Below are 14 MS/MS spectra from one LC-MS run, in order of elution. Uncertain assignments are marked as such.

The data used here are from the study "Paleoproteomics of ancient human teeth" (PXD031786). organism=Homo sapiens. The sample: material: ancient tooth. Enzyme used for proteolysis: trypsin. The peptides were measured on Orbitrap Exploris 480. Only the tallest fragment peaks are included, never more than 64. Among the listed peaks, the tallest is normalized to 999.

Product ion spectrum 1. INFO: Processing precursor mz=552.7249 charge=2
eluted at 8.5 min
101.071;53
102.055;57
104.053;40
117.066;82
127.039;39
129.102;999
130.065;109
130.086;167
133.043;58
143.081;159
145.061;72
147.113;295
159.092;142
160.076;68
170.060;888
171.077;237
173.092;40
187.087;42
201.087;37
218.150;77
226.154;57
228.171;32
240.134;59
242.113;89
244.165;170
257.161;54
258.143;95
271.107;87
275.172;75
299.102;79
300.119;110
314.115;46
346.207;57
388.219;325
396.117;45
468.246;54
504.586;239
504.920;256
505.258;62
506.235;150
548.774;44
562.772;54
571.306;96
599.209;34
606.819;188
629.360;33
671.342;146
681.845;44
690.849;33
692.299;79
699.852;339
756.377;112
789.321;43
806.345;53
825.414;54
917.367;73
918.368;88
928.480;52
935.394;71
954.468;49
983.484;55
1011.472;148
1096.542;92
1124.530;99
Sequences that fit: not identified

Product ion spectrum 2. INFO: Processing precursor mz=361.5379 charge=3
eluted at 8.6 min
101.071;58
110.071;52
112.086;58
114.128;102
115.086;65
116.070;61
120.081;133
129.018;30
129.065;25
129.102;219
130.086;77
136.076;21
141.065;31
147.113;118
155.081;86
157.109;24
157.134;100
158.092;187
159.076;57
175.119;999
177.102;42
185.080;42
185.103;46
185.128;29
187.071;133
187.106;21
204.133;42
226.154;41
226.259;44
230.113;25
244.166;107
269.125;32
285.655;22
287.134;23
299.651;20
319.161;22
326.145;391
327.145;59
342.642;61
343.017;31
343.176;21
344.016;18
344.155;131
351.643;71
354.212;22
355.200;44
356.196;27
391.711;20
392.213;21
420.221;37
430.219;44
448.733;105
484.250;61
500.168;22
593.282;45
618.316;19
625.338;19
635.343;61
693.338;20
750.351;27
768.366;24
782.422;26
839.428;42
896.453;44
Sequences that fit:
1) LAGGFSRSTGK as its M+2 isotope (very likely, 90%)
Modifications: none | Molecular formula: C46H77N15O15 | Share of listed intensity explained: 27% | Residues whose order the peaks leave open: S6-R7, S8-T9
Peak labels: {"Imm-R-NH3": 112.09, "Imm-F": 120.08, "y1-H2O": 129.10, "y1-NH3": 130.09, "y1": 147.11, "a2": 157.13, "b2": 185.13, "y2-NH3": 187.11, "y2": 204.13, "y7^2+": 391.71, "y4": 392.21, "y8^2+": 420.22, "b9-H2O^2+": 430.22, "y9^2+": 448.73, "y10^2+": 484.25, "y6-NH3": 618.32, "y6": 635.34, "y7": 782.42, "y8": 839.43, "y9": 896.45}

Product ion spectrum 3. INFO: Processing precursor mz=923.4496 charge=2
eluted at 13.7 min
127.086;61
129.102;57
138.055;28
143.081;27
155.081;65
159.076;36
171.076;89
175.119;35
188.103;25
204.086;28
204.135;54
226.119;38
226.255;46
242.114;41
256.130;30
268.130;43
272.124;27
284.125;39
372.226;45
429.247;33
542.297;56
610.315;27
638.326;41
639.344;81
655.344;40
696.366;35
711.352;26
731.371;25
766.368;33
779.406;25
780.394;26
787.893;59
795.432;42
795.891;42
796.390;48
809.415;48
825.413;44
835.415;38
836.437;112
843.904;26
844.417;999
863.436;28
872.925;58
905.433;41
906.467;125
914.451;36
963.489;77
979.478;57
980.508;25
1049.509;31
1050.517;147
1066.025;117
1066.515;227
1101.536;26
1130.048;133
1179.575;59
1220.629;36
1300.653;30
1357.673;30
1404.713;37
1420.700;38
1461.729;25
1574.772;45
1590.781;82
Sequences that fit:
1) TGP(ox)P(ox)GPSGISGPP(ox)GPP(ox)GPAGK (likely, 75%)
Peak labels: {"int. GP-CO": 127.09, "y1-H2O": 129.10, "int. GP(ox)-CO": 143.08, "int. GP": 155.08, "b2": 159.08, "int. GP(ox)": 171.08, "y2": 204.14, "int. GPA": 226.12, "int. GPS": 242.11, "int. P(ox)GP": 268.13, "b3": 272.12, "int. GP(ox)P(ox)": 284.13, "y4": 372.23, "y5": 429.25, "y6": 542.30, "y7": 639.34, "y8": 696.37, "y17^2+": 731.37, "y18^2+": 787.89, "b9": 796.39, "y9": 809.42, "y19-H2O^2+": 835.42, "y19^2+": 844.42, "y20^2+": 872.93, "y10": 906.47, "precursor-H2O^2+": 914.45, "y11": 963.49, "y12": 1050.52, "y14": 1220.63, "y16": 1404.71, "y17": 1461.73, "y18": 1574.77}

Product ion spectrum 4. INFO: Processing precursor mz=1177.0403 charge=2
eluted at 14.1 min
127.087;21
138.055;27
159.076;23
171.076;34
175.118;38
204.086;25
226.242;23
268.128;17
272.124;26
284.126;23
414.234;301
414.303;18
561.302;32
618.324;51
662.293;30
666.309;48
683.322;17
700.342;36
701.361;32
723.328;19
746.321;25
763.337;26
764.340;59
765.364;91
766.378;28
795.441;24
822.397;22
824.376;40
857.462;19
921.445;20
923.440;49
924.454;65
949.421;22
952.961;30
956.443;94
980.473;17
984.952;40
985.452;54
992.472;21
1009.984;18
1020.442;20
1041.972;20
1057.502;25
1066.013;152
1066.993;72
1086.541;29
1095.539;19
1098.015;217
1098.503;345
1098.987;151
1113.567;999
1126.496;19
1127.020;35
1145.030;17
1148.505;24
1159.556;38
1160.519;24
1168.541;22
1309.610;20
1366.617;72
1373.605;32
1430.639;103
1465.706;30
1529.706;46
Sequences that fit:
1) TGP(ox)P(ox)GP(ox)P(ox)GVVGPQGAAGETGPM(ox)GER (toss-up, 55%)
2) TGP(ox)P(ox)GP(ox)P(ox)GVVGPQGAAGETGP(ox)MGER (long shot, 20%)
Peak labels under the best match: {"b2": 159.08, "y1": 175.12, "b3": 272.12, "int. GP(ox)P(ox)": 284.13, "y6": 662.29, "y7-NH3": 746.32, "y7": 763.34, "y16^2+": 765.36, "b9": 824.38, "b10": 923.44, "y9": 949.42, "y21-CH4SO^2+": 952.96, "y20^2+": 956.44, "b11": 980.47, "y21^2+": 984.95, "y21^2+ isotope": 985.45, "y10": 1020.44, "y23^2+": 1098.02, "y24^2+": 1126.50, "y12": 1148.51, "precursor-NH3^2+": 1168.54, "y14-CH4SO": 1309.61, "y14": 1373.61, "y15": 1430.64, "y16-CH4SO": 1465.71, "y16": 1529.71}

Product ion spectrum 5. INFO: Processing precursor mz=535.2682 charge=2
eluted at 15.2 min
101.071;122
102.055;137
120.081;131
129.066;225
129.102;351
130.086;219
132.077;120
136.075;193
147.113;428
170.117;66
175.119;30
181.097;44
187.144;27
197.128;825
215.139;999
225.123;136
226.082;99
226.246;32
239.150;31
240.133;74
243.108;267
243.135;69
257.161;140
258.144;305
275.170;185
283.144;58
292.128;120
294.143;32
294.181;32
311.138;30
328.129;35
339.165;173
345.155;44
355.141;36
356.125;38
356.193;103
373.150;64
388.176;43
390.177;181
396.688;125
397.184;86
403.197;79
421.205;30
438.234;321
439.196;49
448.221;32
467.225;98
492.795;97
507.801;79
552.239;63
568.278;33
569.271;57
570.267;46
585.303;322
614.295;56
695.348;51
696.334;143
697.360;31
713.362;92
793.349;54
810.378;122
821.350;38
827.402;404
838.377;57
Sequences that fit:
1) EINQFYQK (near certain, 99%)
Modifications: none | Molecular formula: C49H72N12O15 | Share of listed intensity explained: 68% | Residues whose order the peaks leave open: E1-I2
Peak labels: {"Imm-Q": 101.07, "a1": 102.06, "Imm-F": 120.08, "y1-H2O": 129.10, "y1-NH3": 130.09, "Imm-Y": 136.08, "y1": 147.11, "a2": 215.14, "b2-H2O": 225.12, "int. NQ": 243.11, "b2": 243.14, "y2-H2O": 257.16, "y2-NH3": 258.14, "y2": 275.17, "int. FY-CO": 283.14, "int. YQ": 292.13, "int. FY": 311.14, "b3-H2O": 339.17, "int. INQ": 356.19, "int. NQF": 390.18, "y3-NH3": 421.21, "y3": 438.23, "int. QFY": 439.20, "b4-H2O": 467.23, "y4-NH3": 568.28, "y4": 585.30, "b5-H2O": 614.30, "y5-NH3": 696.33, "y5": 713.36, "y6-NH3": 810.38, "y6": 827.40}

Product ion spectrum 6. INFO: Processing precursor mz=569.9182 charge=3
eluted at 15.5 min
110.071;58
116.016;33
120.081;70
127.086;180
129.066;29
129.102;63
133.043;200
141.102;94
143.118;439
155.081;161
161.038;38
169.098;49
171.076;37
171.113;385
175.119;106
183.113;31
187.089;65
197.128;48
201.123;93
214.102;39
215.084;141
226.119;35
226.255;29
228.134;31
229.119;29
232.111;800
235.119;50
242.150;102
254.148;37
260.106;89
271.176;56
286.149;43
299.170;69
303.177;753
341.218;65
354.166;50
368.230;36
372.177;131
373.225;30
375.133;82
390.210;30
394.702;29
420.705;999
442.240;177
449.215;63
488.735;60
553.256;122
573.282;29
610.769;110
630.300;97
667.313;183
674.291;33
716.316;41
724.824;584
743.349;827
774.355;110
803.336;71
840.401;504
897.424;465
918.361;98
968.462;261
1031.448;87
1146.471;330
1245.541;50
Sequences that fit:
1) C(cam)VDIDEC(cam)RELN(deam)QR (near certain, 98%)
Modifications: carbamidomethylation on C1, carbamidomethylation on C7 and deamidation on N11 | Molecular formula: C66H110N22O27S2 | Share of listed intensity explained: 32% | Residues whose order the peaks leave open: C7-N11
Peak labels: {"a1": 133.04, "y1": 175.12, "a2": 232.11, "b2": 260.11, "y2-NH3": 286.15, "y2": 303.18, "b3": 375.13, "y7^2+": 488.74, "y8^2+": 553.26, "y9^2+": 610.77, "y10^2+": 667.31, "y11-NH3^2+": 716.32, "y11^2+": 724.82, "y12^2+": 774.36}

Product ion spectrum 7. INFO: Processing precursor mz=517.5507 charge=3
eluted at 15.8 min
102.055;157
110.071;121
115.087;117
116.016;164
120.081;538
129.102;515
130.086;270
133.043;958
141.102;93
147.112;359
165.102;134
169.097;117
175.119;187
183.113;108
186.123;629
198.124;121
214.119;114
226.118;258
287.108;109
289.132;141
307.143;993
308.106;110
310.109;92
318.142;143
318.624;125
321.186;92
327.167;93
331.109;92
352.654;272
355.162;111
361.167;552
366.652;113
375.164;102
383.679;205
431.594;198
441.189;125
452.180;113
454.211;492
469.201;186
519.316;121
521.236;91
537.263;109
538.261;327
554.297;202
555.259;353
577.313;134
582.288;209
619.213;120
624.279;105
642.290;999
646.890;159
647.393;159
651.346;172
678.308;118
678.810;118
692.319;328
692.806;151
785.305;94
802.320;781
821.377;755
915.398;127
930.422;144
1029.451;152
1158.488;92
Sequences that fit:
1) PS(ph)KENLC(cam)STFC(cam)K (near certain, 99%)
Modifications: phosphorylation on S2, carbamidomethylation on C7 and carbamidomethylation on C11 | Molecular formula: C61H100N17O24PS2 | Share of listed intensity explained: 54% | Residues whose order the peaks leave open: P1-K3
Peak labels: {"Imm-E": 102.06, "Imm-F": 120.08, "y1-H2O": 129.10, "y1-NH3": 130.09, "Imm-C(cam)": 133.04, "y1": 147.11, "y2-H2O": 289.13, "y2": 307.14, "int. FC(cam)": 308.11, "b5-NH3^2+": 310.11, "b5^2+": 318.62, "b6-NH3^2+": 366.65, "b6^2+": 375.16, "y3": 454.21, "b5-H3PO4": 538.26, "y4": 555.26, "b5-NH3": 619.21, "y5-H2O": 624.28, "y5": 642.29, "b6-H3PO4": 651.35, "y11-H3PO4^2+": 678.31, "y11-H3PO4^2+ isotope": 678.81, "y6": 802.32, "y7": 915.40, "y8": 1029.45, "y9": 1158.49}

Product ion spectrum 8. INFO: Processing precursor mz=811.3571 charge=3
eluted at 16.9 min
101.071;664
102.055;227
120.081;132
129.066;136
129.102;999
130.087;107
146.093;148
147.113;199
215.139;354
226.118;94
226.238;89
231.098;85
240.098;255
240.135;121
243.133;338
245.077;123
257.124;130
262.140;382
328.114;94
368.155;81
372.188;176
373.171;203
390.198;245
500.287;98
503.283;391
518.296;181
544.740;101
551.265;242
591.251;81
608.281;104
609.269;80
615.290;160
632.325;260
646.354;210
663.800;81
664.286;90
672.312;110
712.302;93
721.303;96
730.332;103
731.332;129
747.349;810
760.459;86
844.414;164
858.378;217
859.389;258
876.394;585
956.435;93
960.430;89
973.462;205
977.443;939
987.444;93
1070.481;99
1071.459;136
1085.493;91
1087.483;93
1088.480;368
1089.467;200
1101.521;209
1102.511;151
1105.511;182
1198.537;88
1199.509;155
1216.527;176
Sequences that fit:
1) IEKFQS(ph)EEQQQTEDELQDK (near certain, 98%)
Modifications: phosphorylation on S6 | Molecular formula: C98H155N26O44P | Share of listed intensity explained: 79% | Residues whose order the peaks leave open: I1-E2, K3-F4, S6-Q9
Peak labels: {"Imm-Q": 101.07, "Imm-E": 102.06, "Imm-F": 120.08, "y1-H2O": 129.10, "y1-NH3": 130.09, "y1": 147.11, "a2": 215.14, "int. TE": 231.10, "b2": 243.13, "int. ED": 245.08, "int. QQ": 257.12, "y2": 262.14, "y3-H2O": 372.19, "y3-NH3": 373.17, "y3": 390.20, "b4-H2O": 500.29, "y4": 503.28, "b4": 518.30, "y9-NH3^2+": 544.74, "b9-H3PO4^2+": 551.27, "b9-H2O^2+": 591.25, "y10-H2O^2+": 608.28, "y5-NH3": 615.29, "y5": 632.33, "b5": 646.35, "b10^2+": 664.29, "y11-H2O^2+": 672.31, "y6-NH3": 730.33, "y6": 747.35, "b7-H3PO4": 844.41, "y7-H2O": 858.38, "y7": 876.39, "y8-NH3": 960.43, "b8-H3PO4": 973.46, "y8": 977.44, "y9-H2O": 1087.48, "y9-NH3": 1088.48, "b9-H3PO4": 1101.52, "y9": 1105.51, "b9": 1199.51, "y10-NH3": 1216.53}

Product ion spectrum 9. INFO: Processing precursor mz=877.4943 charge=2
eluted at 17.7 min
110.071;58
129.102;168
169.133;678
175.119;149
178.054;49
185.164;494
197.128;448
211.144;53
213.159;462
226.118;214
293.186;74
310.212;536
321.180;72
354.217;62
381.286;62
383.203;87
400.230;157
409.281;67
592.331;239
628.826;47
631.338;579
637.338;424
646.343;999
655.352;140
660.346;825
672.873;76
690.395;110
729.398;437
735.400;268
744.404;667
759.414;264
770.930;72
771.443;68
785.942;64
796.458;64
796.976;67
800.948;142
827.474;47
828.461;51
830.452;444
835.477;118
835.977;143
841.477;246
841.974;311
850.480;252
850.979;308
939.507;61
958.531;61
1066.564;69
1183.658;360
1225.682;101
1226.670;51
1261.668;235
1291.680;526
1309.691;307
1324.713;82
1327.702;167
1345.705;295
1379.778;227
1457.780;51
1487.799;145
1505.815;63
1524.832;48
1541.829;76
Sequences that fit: unknown

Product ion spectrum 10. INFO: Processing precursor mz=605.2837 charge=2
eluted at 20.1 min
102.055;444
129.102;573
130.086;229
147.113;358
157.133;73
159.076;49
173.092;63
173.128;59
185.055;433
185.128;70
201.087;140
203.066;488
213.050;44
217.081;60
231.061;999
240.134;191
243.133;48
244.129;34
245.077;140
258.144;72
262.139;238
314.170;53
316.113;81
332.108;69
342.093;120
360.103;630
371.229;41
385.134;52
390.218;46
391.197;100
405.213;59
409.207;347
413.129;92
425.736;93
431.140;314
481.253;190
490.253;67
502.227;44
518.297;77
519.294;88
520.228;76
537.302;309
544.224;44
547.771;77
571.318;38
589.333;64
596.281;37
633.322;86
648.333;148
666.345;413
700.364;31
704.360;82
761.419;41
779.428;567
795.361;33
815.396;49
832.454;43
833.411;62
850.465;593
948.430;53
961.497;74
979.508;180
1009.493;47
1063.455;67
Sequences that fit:
1) DDEALEKFDK (near certain, 99%)
Modifications: none | Molecular formula: C52H80N12O21 | Share of listed intensity explained: 89% | Residues whose order the peaks leave open: none
Peak labels: {"Imm-E": 102.06, "y1-H2O": 129.10, "y1-NH3": 130.09, "y1": 147.11, "int. AL-CO": 157.13, "int. EA-CO": 173.09, "int. AL": 185.13, "int. EA": 201.09, "a2": 203.07, "b2-H2O": 213.05, "int. DE-CO": 217.08, "b2": 231.06, "int. EK-H2O": 240.13, "int. LE": 243.13, "y2-H2O": 244.13, "int. DE": 245.08, "int. EK": 258.14, "y2": 262.14, "int. EAL": 314.17, "int. DEA": 316.11, "a3": 332.11, "b3-H2O": 342.09, "b3": 360.10, "int. LEK": 371.23, "y6^2+": 390.22, "y3-H2O": 391.20, "int. EKF": 405.21, "y3": 409.21, "b4-H2O": 413.13, "y7^2+": 425.74, "b4": 431.14, "y8-H2O^2+": 481.25, "y8^2+": 490.25, "int. LEKF": 518.30, "y4-H2O": 519.29, "y4": 537.30, "b5": 544.22, "y9^2+": 547.77, "precursor-H2O^2+": 596.28, "y5-H2O": 648.33, "y5": 666.35, "y6-H2O": 761.42, "y6": 779.43, "y7-H2O": 832.45, "y7": 850.47, "b8": 948.43, "y8-H2O": 961.50, "y8": 979.51, "b9": 1063.46}

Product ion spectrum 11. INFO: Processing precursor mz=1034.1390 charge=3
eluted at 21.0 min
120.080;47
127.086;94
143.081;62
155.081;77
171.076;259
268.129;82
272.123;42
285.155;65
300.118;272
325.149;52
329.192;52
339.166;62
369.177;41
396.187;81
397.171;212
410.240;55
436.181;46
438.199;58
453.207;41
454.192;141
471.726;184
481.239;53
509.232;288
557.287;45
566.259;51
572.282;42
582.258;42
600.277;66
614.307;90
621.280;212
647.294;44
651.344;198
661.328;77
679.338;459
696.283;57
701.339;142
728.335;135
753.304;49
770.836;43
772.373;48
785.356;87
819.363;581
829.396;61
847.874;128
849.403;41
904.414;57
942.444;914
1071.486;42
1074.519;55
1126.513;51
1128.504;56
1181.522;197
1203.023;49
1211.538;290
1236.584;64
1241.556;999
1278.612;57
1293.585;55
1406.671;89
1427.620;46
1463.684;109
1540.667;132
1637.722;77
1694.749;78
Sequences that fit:
1) GLP(ox)GPP(ox)GAP(ox)GPQGFQGPP(ox)GEP(ox)GEP(ox)GASGPMGPR (likely, 65%)
Peak labels: {"Imm-F": 120.08, "int. GP-CO": 127.09, "int. P(ox)G-CO": 143.08, "int. GP": 155.08, "int. P(ox)G": 171.08, "int. P(ox)GP": 268.13, "int. P(ox)GE": 300.12, "int. GPP(ox)G": 325.15, "y3": 329.19, "int. PP(ox)GA": 339.17, "int. P(ox)GPQ": 396.19, "int. PP(ox)GE": 397.17, "int. P(ox)GPP(ox)G": 438.20, "int. P(ox)GPQG": 453.21, "y10^2+": 471.73, "int. P(ox)GPP(ox)GA": 509.23, "y5": 557.29, "int. P(ox)GPQGF": 600.28, "y6": 614.31, "y13^2+": 621.28, "a8": 651.34, "b8-H2O": 661.33, "b8": 679.34, "y7": 701.34, "y16^2+": 770.84, "y8": 772.37, "y17^2+": 819.36, "y9": 829.40, "y18^2+": 847.87, "b10": 849.40, "y10": 942.44, "y11": 1071.49, "b12": 1074.52, "y23^2+": 1126.51, "y12": 1128.50, "y25-NH3^2+": 1203.02, "y25^2+": 1211.54, "y13": 1241.56, "b14": 1278.61, "b15": 1406.67, "y15": 1427.62, "b16": 1463.68, "y16": 1540.67, "y17": 1637.72, "y18": 1694.75}

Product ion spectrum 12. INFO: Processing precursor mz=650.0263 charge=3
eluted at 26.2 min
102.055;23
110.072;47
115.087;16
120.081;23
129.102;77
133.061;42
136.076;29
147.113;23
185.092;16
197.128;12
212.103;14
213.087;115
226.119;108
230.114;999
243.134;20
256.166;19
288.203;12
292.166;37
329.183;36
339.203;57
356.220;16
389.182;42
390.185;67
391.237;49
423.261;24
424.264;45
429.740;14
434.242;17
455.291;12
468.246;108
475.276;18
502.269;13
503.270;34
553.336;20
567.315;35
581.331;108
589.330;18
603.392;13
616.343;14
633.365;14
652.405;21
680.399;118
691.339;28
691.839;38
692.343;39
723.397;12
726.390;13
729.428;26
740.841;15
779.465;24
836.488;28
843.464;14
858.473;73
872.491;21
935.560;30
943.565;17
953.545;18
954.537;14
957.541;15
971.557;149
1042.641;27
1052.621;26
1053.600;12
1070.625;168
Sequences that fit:
1) FFLHHLIAEIHTAEIR as its M+1 isotope (toss-up, 55%)
Peak labels: {"Imm-E": 102.06, "Imm-H": 110.07, "Imm-F": 120.08, "y2": 288.20, "y5": 589.33, "y11^2+": 633.37, "y6": 726.39}

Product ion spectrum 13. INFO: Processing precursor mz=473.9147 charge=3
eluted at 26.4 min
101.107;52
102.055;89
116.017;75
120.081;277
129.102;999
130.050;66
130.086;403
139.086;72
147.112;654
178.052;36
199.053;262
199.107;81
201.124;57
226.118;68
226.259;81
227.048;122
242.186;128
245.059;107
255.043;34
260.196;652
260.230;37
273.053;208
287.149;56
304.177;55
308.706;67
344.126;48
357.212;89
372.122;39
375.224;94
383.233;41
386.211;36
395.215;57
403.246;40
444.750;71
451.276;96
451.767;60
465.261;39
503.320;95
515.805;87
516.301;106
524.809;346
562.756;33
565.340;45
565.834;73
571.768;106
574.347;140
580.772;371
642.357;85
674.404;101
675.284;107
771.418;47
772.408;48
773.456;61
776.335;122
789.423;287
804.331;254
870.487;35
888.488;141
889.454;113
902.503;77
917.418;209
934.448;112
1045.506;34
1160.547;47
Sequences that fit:
1) C(pyrocam)EVFRELKDLK (likely, 75%)
Peak labels: {"Imm-K": 101.11, "Imm-E": 102.06, "a1": 116.02, "Imm-F": 120.08, "y1-H2O": 129.10, "y1-NH3": 130.09, "y1": 147.11, "y2-H2O": 242.19, "a2": 245.06, "b2-H2O": 255.04, "y2": 260.20, "b2": 273.05, "int. FR": 304.18, "y5^2+": 308.71, "a3": 344.13, "y3-H2O": 357.21, "b3": 372.12, "y3": 375.22, "y9^3+": 383.23, "int. VFR": 403.25, "y7^2+": 451.28, "y4": 503.32, "y8-H2O^2+": 515.81, "y8-NH3^2+": 516.30, "y8^2+": 524.81, "y9-H2O^2+": 565.34, "y9-NH3^2+": 565.83, "b9-H2O^2+": 571.77, "y9^2+": 574.35, "b9^2+": 580.77, "b5": 675.28, "a6": 776.34, "b6": 804.33, "b7": 917.42, "b8": 1045.51, "b9": 1160.55}

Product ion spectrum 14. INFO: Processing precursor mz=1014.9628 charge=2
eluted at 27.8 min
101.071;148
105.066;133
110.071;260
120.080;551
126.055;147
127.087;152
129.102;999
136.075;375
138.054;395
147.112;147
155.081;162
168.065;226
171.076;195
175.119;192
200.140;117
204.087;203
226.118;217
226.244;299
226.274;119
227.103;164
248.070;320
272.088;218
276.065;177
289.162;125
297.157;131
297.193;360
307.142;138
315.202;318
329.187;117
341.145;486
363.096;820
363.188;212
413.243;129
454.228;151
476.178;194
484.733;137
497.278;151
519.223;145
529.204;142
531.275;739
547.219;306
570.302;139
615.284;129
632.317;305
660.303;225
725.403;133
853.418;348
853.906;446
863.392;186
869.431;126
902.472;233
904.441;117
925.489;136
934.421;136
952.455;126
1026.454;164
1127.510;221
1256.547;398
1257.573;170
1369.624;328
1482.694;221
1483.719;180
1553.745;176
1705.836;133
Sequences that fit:
1) SC(cam)DLALLETYC(cam)ATPAKSE (near certain, 99%)
Modifications: carbamidomethylation on C2 and carbamidomethylation on C11 | Molecular formula: C85H137N21O32S2 | Share of listed intensity explained: 38% | Residues whose order the peaks leave open: S1-C2, C11-A12, P14-A15, K16-E18
Peak labels: {"Imm-Y": 136.08, "b2": 248.07, "int. PAK": 297.19, "b3": 363.10, "y3": 363.19, "b4": 476.18, "a5": 519.22, "b5-H2O": 529.20, "y5": 531.28, "b5": 547.22, "y6": 632.32, "b6": 660.30, "y8": 863.39, "y9": 1026.45, "y10": 1127.51, "y11": 1256.55, "y12": 1369.62, "y13": 1482.69, "y14": 1553.75}